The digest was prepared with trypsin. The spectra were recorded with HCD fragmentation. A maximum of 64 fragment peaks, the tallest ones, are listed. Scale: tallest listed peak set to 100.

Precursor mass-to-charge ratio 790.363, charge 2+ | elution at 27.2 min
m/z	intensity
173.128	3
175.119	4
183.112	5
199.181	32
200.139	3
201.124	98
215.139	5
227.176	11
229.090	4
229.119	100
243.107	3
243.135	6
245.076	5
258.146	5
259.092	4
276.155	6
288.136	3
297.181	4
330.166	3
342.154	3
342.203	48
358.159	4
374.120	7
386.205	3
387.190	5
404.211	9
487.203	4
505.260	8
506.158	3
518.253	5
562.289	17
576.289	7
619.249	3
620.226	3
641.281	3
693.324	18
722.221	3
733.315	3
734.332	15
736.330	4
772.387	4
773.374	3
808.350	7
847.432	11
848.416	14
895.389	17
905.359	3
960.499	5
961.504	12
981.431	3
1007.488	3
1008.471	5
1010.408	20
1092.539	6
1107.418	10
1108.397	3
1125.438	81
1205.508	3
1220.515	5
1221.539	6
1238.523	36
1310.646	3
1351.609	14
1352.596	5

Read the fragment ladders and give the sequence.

Precursor record: m/z 790.363 | charge 2+ | neutral mass 1578.711 Da.

Here is the y series, read from the C-terminus and starting from water plus a proton (19.018):
y2 276.155: +257.137 = a gap consistent with E + K, or R + T
y3 404.211: +128.056 = Q
y4 505.260: +101.049 = T
y5 562.289: +57.029 = G
y6 693.324: +131.035 = M
y7 808.350: +115.026 = D
y8 895.389: +87.039 = S
y9 1010.408: +115.019 = D
y10 1125.438: +115.030 = D
y11 1238.523: +113.085 = L/I
y12 1351.609: +113.086 = L/I
From: last y ion; to: whole peptide (MH+); difference: 228.11 = a gap consistent with D + L/I, or E + V, or M + P

b ions: N-terminus first, starting mass one proton (1.007):
b2 229.119: +228.112 = a gap consistent with D + L/I, or E + V, or M + P
b3 342.203: +113.084 = L/I

Reading, N- to C-terminus: {228.112}LLDDSDMGTQ{257.137} (unresolved stretches are given as masses). Leu and Ile weigh the same, so both are written L.

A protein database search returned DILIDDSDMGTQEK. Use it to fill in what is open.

The gap of 228.112 is DI, calculated 228.111.
The gap of 257.137 is EK, calculated 257.138.
Total: 1578.708 Da calculated, 1578.711 Da from the precursor.

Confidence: high
Annotated peaks:
mz,ion
276.155,y2
404.211,y3
505.260,y4
562.289,y5
693.324,y6
808.350,y7
895.389,y8
1010.408,y9
1125.438,y10
1238.523,y11
1351.609,y12
229.119,b2
342.203,b3
258.146,y2-18
386.205,y3-18
387.190,y3-17
1107.418,y10-18
1108.397,y10-17
1220.515,y11-18
201.124,a2
199.181,int(IL-28)
227.176,int(IL)
Apparently also in the isolation window: LDEEMLLSENQEK [z=2] - b3 358.159, b4 487.203, y6 734.332, y8 960.499